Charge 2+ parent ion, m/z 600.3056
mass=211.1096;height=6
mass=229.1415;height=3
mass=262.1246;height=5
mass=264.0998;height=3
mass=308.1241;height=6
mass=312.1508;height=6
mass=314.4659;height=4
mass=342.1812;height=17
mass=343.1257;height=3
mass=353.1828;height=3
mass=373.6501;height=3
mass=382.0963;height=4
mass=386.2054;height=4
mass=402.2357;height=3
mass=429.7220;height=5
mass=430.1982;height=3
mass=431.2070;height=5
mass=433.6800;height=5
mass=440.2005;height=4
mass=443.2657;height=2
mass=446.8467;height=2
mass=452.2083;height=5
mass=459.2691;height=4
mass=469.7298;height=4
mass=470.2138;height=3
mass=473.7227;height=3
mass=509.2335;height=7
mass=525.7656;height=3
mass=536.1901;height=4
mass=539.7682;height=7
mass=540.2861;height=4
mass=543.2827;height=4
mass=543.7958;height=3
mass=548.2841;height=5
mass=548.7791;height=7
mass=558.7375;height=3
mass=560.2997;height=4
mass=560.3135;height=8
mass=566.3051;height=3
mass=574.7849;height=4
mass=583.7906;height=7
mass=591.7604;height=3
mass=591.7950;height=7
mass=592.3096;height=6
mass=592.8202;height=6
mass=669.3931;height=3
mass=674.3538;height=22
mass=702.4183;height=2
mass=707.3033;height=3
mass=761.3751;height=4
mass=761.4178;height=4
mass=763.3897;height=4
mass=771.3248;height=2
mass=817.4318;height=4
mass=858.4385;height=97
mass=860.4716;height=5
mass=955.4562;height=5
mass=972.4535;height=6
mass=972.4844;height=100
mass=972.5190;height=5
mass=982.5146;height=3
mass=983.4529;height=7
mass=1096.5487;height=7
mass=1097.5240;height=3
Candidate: QVNPSNTGNIR, 0.99
Modified residues: none | Molecular formula: C48H82N18O18 | Error: -7.3 ppm | Matched intensity: 58% | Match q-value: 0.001 | Residues the ladder does not order: Q1-V2, G8-R11
Explained peaks: 211.1096 = b2-NH3, 342.1812 = b3, 429.7220 = y8++, 459.2691 = y4, 509.2335 = b5-NH3, 543.2827 = y5-NH3, 560.3135 = y5, 591.7950 = p-NH3++, 674.3538 = y6, 761.3751 = y7, 858.4385 = y8, 955.4562 = y9-NH3, 972.4844 = y9

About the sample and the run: The sample originates from Caulobacter vibrioides NA1000. Digestion enzyme: trypsin. The peptides were measured on timsTOF Pro.